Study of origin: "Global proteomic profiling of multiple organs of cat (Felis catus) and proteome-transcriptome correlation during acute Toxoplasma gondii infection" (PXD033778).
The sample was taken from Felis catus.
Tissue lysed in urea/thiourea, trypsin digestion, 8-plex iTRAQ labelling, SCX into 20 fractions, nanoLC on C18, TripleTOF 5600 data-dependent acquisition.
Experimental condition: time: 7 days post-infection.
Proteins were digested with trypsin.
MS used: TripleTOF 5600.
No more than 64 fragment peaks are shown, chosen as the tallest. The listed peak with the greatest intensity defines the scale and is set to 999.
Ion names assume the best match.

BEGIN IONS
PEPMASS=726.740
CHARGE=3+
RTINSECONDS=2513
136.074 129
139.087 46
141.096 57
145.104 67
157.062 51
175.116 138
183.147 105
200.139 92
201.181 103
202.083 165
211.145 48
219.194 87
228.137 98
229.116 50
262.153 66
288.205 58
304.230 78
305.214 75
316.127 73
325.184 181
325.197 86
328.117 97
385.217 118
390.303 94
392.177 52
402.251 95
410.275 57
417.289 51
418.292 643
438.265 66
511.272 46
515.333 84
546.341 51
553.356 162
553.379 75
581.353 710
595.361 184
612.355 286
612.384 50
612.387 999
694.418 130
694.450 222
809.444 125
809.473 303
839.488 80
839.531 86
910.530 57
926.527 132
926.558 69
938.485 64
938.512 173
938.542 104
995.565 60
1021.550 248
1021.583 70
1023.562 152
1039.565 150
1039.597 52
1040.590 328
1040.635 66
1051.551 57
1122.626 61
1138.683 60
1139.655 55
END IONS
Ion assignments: y1 at 175.12, y2 at 288.21, y3 at 402.25, y4 at 515.33, y5 at 612.38, y8 at 926.53, y9 at 1040.59, y10 at 1139.66, b1 at 418.29, b2 at 581.35, b3 at 694.45, b4 at 809.47, b5 at 938.51, b6 at 1039.57, y3-NH3 at 385.22, y5-NH3 at 595.36, y9-NH3 at 1023.56, y10-NH3 at 1122.63, b6-H2O at 1021.55, a1 at 390.30, a2 at 553.36, int NS at 202.08, int IP at 211.15, int NSN at 316.13, imm. Y at 136.07, intact tag at 305.21
Best hit: [+304.2054]-LYIDETVNSNIPINLR, very high, 99%
Intensity explained: 54% | Bond coverage: 13 of 15 | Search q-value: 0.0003 | Source protein: Fibrinogen beta chain (FGB, A0ABI7Z0Z5) | Measured neutral mass: 2177.198 Da | Order not fixed by the main ion series: S9-I11